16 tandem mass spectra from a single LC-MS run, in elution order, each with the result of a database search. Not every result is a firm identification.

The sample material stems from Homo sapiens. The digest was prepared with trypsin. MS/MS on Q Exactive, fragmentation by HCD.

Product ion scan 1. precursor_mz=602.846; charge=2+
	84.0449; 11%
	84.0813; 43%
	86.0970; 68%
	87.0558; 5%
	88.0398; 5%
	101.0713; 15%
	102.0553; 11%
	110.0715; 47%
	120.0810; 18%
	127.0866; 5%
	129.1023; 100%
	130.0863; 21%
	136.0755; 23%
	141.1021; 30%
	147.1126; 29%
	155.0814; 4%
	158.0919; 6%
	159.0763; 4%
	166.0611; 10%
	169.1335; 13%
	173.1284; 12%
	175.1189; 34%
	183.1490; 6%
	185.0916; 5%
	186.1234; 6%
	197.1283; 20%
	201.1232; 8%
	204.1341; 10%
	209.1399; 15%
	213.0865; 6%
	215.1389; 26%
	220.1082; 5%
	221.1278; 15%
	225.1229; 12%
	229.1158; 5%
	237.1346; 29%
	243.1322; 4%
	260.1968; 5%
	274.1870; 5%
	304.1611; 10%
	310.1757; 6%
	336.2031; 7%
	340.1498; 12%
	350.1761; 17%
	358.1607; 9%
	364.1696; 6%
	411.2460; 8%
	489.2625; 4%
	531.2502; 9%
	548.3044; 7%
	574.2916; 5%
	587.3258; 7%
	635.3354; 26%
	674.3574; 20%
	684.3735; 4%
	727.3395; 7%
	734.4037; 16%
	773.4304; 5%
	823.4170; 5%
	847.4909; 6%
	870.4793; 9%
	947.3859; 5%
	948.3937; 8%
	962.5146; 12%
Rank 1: KVH[Carbamidomethyl]VIFNYK
ID confidence: speculative
Runners-up: none in contention
Identified fragments: {"84.0813": "imm(K-NH3)", "86.0970": "imm(L/I)", "87.0558": "imm(N)", "110.0715": "imm(H)", "120.0810": "imm(F)", "129.1023": "y1-H2O", "130.0863": "y1-NH3", "136.0755": "imm(Y)", "147.1126": "y1", "310.1757": "y2", "489.2625": "y7++", "684.3735": "y5"}

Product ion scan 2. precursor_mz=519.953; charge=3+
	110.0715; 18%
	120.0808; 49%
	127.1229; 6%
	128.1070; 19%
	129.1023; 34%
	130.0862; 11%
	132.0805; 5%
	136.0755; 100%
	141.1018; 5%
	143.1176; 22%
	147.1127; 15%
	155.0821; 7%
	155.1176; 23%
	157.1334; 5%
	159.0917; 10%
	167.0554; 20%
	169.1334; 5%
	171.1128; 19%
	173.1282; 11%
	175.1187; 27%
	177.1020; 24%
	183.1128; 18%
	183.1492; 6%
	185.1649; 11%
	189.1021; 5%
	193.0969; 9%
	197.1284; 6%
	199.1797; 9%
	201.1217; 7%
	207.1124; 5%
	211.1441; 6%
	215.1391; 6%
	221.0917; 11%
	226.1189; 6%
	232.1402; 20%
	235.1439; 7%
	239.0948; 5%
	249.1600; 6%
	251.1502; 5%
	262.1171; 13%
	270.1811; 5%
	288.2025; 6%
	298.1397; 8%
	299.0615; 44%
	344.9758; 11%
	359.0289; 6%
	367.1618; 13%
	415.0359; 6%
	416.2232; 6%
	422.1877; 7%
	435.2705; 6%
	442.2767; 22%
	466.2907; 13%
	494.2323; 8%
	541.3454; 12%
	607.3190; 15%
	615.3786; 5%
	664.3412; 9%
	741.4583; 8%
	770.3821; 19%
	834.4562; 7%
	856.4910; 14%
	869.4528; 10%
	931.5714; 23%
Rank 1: YGVSGYPTLK[Carbamidomethyl]IFR
ID confidence: speculative
Runners-up: none in contention
Identified fragments: {"120.0808": "imm(F)", "136.0755": "imm(Y)", "175.1187": "y1", "193.0969": "a2", "221.0917": "b2", "435.2705": "y3", "466.2907": "y7++", "931.5714": "y7"}

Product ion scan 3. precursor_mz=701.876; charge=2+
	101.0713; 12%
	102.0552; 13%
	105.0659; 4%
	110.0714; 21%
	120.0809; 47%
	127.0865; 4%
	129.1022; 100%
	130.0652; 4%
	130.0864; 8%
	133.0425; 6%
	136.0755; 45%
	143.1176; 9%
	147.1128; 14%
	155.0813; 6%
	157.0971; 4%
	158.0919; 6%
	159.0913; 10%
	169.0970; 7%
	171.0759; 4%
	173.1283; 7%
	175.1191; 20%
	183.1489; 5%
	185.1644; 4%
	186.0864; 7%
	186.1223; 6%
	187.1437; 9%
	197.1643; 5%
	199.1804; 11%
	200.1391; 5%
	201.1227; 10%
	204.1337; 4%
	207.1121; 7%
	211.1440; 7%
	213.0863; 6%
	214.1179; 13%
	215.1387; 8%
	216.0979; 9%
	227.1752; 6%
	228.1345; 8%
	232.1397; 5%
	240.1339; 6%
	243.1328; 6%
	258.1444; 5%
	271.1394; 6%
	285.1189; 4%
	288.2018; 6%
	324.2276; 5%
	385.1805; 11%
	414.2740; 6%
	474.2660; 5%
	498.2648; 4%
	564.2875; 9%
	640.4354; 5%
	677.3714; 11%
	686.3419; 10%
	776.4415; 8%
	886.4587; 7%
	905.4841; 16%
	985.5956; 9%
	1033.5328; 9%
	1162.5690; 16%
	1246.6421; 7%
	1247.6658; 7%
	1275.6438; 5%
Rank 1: [Carbamidomethyl]-VGGNIEVLGFNAR
ID confidence: good
Runners-up: none in contention
Identified fragments: {"102.0552": "imm(E)", "120.0809": "imm(F)", "129.1022": "a1", "157.0971": "b1", "158.0919": "y1-NH3", "175.1191": "y1", "186.0864": "int(NA)", "186.1223": "a2", "200.1391": "int(NI-CO)", "214.1179": "b2", "215.1387": "int(IE-CO)", "228.1345": "int(NI)", "243.1328": "int(IE)", "271.1394": "b3", "385.1805": "b4", "498.2648": "b5", "564.2875": "y5", "677.3714": "y6", "776.4415": "y7", "905.4841": "y8", "1246.6421": "y12"}

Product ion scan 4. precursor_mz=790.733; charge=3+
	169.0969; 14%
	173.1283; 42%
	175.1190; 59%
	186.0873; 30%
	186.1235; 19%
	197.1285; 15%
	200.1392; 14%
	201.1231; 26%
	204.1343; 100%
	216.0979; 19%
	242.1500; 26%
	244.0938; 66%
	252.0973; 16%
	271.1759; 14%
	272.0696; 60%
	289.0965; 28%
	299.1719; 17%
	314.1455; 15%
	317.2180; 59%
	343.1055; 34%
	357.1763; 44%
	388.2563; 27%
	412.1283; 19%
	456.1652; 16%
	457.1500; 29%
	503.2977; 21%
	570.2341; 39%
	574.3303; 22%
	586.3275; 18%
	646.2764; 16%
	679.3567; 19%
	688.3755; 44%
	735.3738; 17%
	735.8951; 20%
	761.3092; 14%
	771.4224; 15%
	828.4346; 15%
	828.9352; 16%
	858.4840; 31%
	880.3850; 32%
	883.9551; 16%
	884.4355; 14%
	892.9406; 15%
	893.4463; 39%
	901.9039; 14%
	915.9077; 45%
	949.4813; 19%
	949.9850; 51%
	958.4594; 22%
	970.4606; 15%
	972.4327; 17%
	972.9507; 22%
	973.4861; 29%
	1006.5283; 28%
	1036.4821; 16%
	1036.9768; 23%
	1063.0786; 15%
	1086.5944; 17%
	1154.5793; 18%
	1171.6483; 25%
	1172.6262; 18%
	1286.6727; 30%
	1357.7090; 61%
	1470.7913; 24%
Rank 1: not identified

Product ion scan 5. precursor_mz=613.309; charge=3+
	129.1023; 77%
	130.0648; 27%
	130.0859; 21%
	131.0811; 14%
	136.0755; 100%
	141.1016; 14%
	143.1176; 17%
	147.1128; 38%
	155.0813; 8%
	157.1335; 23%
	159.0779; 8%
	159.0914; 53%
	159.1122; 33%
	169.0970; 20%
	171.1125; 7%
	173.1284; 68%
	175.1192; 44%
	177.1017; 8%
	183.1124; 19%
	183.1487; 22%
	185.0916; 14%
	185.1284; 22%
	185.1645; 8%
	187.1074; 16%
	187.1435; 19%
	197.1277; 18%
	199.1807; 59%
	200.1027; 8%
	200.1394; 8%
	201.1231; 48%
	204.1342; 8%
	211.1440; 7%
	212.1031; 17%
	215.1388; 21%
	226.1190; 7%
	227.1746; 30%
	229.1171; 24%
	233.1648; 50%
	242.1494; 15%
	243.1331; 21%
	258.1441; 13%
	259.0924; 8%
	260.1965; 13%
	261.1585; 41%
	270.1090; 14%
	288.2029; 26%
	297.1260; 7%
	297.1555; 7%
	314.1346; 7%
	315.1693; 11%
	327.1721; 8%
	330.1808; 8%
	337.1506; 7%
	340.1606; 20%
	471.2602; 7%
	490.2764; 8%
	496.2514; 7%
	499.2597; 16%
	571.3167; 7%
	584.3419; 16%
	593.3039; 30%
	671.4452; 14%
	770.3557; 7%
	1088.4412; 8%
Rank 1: GLSGPSGPGHM[Oxidation]ASR[Methyl]GGVAGR
ID confidence: speculative
Runners-up: none in contention
Identified fragments: {"143.1176": "a2", "171.1125": "b2", "175.1192": "y1", "258.1441": "b3", "297.1555": "b4-H2O", "315.1693": "b4", "471.2602": "a6", "496.2514": "y10++", "499.2597": "b6", "593.3039": "y12++"}

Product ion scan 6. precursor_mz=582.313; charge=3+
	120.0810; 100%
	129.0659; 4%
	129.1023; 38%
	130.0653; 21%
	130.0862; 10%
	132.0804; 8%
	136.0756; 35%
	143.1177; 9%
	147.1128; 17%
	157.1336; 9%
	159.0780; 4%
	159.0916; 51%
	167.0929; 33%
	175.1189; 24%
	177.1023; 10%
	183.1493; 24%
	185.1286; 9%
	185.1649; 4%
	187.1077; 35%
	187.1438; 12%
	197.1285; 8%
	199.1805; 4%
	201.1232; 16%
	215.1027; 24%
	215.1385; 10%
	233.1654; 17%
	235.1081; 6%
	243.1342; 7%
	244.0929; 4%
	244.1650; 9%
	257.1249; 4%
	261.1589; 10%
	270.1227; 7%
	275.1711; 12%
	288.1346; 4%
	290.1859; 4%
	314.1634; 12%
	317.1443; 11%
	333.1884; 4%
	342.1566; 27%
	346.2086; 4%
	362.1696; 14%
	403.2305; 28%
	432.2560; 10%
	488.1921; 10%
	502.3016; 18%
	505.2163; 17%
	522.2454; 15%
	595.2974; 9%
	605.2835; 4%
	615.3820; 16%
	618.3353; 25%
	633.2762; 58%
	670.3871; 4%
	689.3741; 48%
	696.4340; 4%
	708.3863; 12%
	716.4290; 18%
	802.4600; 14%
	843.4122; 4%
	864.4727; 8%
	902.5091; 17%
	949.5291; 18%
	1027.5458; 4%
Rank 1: [Carbamidomethyl]-HFYQPIWTLVGAGAK
ID confidence: fair
Runners-up: H[Carbamidomethyl]FYQPIWTLVGAGAK, speculative
Identified fragments for the leading candidate: {"120.0810": "imm(F)", "129.0659": "int(GA)", "129.1023": "y1-H2O", "130.0862": "y1-NH3", "136.0756": "imm(Y)", "147.1128": "y1", "159.0916": "imm(W)", "167.0929": "a1", "187.1438": "int(TL-CO)", "197.1285": "int(TL-H2O)", "201.1232": "y2-NH3", "215.1385": "int(TL)", "257.1249": "int(GAGA)", "270.1227": "int(WT-H2O)", "275.1711": "y3", "288.1346": "int(WT)", "314.1634": "a2", "317.1443": "b4++", "342.1566": "b2", "346.2086": "y4", "403.2305": "y5", "502.3016": "y6", "505.2163": "b3", "605.2835": "a4", "615.3820": "y7", "633.2762": "b4", "716.4290": "y8", "843.4122": "b6", "902.5091": "y9"}

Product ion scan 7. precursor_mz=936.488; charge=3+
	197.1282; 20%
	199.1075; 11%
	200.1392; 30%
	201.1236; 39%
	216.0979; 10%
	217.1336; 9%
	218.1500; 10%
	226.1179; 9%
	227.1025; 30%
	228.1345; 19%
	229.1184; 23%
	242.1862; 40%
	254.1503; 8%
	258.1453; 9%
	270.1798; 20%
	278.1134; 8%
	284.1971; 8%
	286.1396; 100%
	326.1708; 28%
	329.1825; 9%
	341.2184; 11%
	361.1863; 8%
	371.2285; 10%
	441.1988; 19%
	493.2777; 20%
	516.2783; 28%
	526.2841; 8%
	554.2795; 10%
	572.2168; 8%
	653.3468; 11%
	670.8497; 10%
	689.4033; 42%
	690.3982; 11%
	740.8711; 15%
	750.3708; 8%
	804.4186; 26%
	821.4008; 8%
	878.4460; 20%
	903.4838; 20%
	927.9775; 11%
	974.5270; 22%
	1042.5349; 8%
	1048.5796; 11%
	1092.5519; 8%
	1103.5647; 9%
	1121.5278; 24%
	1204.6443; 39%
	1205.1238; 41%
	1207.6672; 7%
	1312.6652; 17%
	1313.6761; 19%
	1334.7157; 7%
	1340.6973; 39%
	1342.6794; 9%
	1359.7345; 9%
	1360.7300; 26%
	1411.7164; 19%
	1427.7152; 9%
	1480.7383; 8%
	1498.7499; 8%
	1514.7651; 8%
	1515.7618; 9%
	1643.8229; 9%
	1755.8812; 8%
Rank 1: GLDIPEVDLVIQ[Deamidated]SSPPKDVESYIHR
ID confidence: speculative
Runners-up: GLDIPEVDLVIQSSPPKDVESYIHR with an M+1 precursor, speculative
Identified fragments for the leading candidate: {"258.1453": "a3", "286.1396": "b3", "326.1708": "int(DIP)", "329.1825": "y5-H2O++", "441.1988": "int(PEVD)", "554.2795": "int(PEVDL)", "653.3468": "int(PEVDLV)", "670.8497": "y11++", "821.4008": "b8-H2O", "903.4838": "y7", "1042.5349": "y18++", "1205.1238": "y21++", "1340.6973": "y11", "1427.7152": "y12", "1514.7651": "y13", "1515.7618": "y13 13C", "1643.8229": "y14"}

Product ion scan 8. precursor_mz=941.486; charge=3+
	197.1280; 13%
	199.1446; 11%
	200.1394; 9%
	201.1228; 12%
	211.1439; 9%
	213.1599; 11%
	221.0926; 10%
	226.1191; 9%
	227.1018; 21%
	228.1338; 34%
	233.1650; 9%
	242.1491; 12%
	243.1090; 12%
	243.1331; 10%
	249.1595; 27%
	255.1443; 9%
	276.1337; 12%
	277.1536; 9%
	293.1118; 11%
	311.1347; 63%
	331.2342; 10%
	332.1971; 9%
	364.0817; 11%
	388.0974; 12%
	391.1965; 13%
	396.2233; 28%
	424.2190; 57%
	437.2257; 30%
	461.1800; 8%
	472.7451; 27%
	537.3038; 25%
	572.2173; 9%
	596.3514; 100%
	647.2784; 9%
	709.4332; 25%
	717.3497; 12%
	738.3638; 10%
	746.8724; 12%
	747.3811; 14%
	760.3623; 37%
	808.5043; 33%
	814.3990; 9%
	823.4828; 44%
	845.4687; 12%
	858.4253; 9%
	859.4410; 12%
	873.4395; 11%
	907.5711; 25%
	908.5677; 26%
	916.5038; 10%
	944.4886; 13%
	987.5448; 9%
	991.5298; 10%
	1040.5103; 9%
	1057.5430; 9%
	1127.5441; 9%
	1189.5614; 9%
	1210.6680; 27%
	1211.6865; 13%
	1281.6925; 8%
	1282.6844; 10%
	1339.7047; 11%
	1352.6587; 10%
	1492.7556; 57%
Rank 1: QAQ[Ammonia-loss]ILASEAEKAEQINQAAGEASAVLAK
ID confidence: speculative
Runners-up: Q[Ammonia-loss]AQILASEAEKAEQINQAAGEASAVLAK, speculative
Identified fragments for the leading candidate: {"200.1394": "y2-H2O", "201.1228": "y2-NH3", "311.1347": "b3", "331.2342": "y3", "396.2233": "a4", "424.2190": "b4", "537.3038": "b5", "845.4687": "y9", "916.5038": "y10", "987.5448": "y11", "1352.6587": "b13"}

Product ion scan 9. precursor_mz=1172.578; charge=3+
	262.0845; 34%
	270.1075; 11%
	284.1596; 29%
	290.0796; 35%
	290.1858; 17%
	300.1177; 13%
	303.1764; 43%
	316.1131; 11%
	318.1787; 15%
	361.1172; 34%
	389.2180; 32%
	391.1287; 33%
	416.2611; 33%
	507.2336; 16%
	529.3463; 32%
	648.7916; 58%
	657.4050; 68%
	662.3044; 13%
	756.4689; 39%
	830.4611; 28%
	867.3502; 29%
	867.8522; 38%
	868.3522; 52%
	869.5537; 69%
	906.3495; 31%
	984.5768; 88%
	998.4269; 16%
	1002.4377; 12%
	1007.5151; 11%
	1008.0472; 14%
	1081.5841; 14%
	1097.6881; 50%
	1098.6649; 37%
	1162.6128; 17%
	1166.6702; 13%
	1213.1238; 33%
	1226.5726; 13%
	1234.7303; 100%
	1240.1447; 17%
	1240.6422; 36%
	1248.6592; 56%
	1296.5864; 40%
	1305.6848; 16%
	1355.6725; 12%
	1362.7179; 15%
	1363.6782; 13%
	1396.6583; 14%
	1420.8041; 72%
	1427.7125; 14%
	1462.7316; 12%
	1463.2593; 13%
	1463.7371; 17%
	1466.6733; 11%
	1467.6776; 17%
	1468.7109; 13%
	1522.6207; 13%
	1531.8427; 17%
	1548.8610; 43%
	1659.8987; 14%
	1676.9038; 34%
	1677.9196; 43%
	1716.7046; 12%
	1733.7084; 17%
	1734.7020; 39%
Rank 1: LSTC[Carbamidomethyl]EAEDIATYEQNLQQWHLDLVQLIQR with an M+1 precursor
ID confidence: good
Runners-up: none in contention
Identified fragments: {"262.0845": "int(TC[Carbamidomethyl])", "284.1596": "b3-H2O", "290.0796": "int(C[Carbamidomethyl]E)", "303.1764": "y2", "316.1131": "int(AED)", "361.1172": "int(C[Carbamidomethyl]EA)", "391.1287": "int(TC[Carbamidomethyl]E)", "416.2611": "y3", "529.3463": "y4", "657.4050": "y5", "756.4689": "y6", "830.4611": "y13-NH3++", "869.5537": "y7", "906.3495": "b8", "984.5768": "y8", "1008.0472": "y16-NH3++", "1097.6881": "y9", "1162.6128": "y18++", "1213.1238": "y19++", "1234.7303": "y10", "1240.1447": "y20-NH3++", "1240.6422": "y20-NH3++ 13C", "1248.6592": "y20++", "1362.7179": "y22++", "1420.8041": "y11", "1462.7316": "y24++", "1531.8427": "y12-NH3", "1548.8610": "y12", "1659.8987": "y13-NH3", "1676.9038": "y13", "1677.9196": "y13 13C"}

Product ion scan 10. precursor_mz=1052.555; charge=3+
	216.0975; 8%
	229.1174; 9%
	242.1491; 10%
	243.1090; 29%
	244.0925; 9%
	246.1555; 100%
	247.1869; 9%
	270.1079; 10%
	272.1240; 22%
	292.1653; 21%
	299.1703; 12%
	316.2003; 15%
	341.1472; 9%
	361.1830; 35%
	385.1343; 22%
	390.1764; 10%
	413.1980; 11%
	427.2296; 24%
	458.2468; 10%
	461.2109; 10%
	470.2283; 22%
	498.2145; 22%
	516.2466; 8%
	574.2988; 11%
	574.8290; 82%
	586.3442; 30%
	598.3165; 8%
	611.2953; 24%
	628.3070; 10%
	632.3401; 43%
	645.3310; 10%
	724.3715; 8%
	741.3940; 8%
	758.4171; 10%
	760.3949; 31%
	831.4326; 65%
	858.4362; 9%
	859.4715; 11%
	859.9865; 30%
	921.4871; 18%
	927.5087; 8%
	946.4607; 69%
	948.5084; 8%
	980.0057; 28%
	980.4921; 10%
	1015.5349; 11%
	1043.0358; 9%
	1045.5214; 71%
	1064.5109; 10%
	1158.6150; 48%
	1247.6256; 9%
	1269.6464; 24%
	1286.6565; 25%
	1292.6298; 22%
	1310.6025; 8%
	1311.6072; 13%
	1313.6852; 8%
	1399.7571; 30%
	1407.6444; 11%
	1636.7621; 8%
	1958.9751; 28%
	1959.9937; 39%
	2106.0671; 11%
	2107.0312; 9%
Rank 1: LANQFAIYKPVTDFFLQLVDAGKVDDAR with an M+1 precursor
ID confidence: good
Runners-up: none in contention
Identified fragments: {"242.1491": "int(LQ)", "243.1090": "int(NQ)", "244.0925": "int(DAG)", "246.1555": "y2", "292.1653": "int(YK)", "299.1703": "b3", "361.1830": "y3", "390.1764": "int(NQF)", "427.2296": "b4", "461.2109": "int(ANQF)", "574.2988": "b5", "628.3070": "b6-NH3", "645.3310": "b6", "741.3940": "b7-NH3", "758.4171": "b7", "760.3949": "y7", "831.4326": "y8", "921.4871": "b8", "946.4607": "y9", "1045.5214": "y10", "1158.6150": "y11", "1269.6464": "y12-NH3", "1286.6565": "y12", "1399.7571": "y13", "2106.0671": "y19"}

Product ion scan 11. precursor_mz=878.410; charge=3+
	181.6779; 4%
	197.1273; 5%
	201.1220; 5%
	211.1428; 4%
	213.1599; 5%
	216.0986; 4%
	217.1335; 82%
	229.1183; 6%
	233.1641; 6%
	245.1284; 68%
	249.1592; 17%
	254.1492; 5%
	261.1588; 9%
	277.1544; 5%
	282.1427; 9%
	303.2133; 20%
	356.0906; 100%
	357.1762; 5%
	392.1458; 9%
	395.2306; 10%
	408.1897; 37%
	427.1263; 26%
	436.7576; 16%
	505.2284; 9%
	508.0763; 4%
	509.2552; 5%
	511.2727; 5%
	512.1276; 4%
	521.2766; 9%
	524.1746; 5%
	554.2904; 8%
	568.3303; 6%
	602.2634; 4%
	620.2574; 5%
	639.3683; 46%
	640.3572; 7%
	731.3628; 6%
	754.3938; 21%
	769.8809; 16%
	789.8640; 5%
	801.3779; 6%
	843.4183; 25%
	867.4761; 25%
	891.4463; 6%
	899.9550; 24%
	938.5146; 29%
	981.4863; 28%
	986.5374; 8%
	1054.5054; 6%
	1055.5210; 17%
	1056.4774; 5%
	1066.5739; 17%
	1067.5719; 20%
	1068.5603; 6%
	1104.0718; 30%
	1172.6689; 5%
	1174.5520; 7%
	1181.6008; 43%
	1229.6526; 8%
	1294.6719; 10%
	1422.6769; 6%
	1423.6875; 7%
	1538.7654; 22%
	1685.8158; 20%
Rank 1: unidentified

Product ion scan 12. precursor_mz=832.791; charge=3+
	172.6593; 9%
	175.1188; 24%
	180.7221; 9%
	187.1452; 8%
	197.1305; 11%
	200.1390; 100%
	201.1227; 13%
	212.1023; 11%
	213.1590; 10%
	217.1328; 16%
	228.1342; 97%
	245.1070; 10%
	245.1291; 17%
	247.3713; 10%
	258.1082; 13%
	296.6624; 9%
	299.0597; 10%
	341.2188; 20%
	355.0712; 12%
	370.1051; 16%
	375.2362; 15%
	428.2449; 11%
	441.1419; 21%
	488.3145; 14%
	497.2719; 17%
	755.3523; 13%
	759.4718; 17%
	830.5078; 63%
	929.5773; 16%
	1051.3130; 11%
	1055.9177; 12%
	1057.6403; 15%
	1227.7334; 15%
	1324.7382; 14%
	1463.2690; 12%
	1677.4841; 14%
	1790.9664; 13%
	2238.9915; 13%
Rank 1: [Carbamidomethyl]-AVLSSPAVTEQEVAQVASAILSLR
ID confidence: tentative
Runners-up: none in contention
Identified fragments: {"175.1188": "y1", "200.1390": "a2", "201.1227": "int(LS)", "213.1590": "int(VL)", "228.1342": "b2", "258.1082": "int(EQ)", "341.2188": "b3", "375.2362": "y3", "428.2449": "b4", "488.3145": "y4", "497.2719": "b5-H2O", "759.4718": "y7", "830.5078": "y8", "929.5773": "y9", "1057.6403": "y10", "1227.7334": "y12"}

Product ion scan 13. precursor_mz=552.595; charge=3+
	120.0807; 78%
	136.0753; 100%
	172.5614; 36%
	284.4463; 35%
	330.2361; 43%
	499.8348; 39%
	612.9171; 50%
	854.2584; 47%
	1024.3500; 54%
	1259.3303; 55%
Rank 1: no reliable match

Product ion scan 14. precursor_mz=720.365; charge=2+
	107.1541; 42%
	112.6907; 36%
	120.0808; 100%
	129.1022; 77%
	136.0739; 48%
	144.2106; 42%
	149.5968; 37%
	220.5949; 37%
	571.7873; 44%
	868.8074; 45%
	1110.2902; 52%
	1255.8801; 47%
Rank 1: KKC[Carbamidomethyl]TSN[Deamidated]FLSPEK
ID confidence: tentative
Runners-up: none in contention
Identified fragments: {"120.0808": "imm(F)", "129.1022": "y1-H2O"}

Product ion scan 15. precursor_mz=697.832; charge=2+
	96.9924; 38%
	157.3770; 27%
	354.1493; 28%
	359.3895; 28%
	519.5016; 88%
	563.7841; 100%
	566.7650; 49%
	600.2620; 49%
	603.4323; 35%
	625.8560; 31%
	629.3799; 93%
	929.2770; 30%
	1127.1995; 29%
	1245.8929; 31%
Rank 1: unidentified

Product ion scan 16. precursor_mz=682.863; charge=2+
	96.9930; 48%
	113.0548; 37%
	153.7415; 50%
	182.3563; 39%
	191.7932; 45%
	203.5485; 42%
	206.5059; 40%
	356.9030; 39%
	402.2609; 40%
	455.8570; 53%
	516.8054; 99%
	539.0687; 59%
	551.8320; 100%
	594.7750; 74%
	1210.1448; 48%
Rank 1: EASFIEERRAR with an M+1 precursor
ID confidence: tentative
Runners-up: none in contention
Identified fragments: {"402.2609": "y3"}